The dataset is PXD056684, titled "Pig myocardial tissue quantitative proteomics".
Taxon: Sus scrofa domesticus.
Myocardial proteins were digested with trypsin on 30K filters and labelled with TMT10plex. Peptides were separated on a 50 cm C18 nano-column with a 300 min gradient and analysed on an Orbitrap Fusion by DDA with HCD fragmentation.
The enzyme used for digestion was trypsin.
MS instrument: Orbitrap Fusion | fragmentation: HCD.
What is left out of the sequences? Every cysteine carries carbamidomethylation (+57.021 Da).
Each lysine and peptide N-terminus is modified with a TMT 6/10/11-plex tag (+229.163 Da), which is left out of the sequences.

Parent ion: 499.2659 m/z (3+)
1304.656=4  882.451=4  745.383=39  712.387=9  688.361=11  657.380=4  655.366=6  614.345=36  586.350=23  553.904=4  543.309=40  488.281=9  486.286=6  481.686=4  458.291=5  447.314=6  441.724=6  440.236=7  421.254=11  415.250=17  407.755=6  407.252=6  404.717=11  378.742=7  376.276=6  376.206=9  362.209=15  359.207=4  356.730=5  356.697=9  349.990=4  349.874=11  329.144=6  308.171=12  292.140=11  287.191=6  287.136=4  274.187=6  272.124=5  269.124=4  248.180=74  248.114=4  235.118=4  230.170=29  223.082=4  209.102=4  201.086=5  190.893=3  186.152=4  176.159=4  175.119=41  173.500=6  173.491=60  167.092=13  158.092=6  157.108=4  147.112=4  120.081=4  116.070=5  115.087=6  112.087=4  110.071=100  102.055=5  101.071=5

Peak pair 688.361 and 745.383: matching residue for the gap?
With a residue mass of 57.021, glycine (G) matches the gap of 57.022.

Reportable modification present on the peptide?
Nope.

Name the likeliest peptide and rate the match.
GQAGAHGAEALER, probability 0.99

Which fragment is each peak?
y(1) 175.119; y(4) 488.281; y(6) 688.361; y(7) 745.383; y(8)++ 441.724; b(1) 287.191; b(2) 415.250; b(3) 486.286; b(4) 543.309; b(5) 614.345; b(6)++ 376.206; b(7)++ 404.717; b(8)++ 440.236; y(1)-H2O 157.108; y(1)-NH3 158.092; y(2)-NH3 287.136; a(3) 458.291; a(5) 586.350; internal AE 201.086; internal AH 209.102; internal AEA 272.124; internal GAEA 329.144; imm(Q) 101.071; imm(E) 102.055; imm(H) 110.071; imm(R-NH3) 112.087; cleaved tag 230.170

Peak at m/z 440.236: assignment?
m/z 440.236 is labelled b(8)++, which refers to the first 8 residues (GQAGAHGA), charge 2+.

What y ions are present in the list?
y1, y4, y6, y7 and y8.

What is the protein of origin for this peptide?
Hemoglobin subunit alpha (HBA, P01965), residues 19 to 31; it is shared, with other genes numbering 1.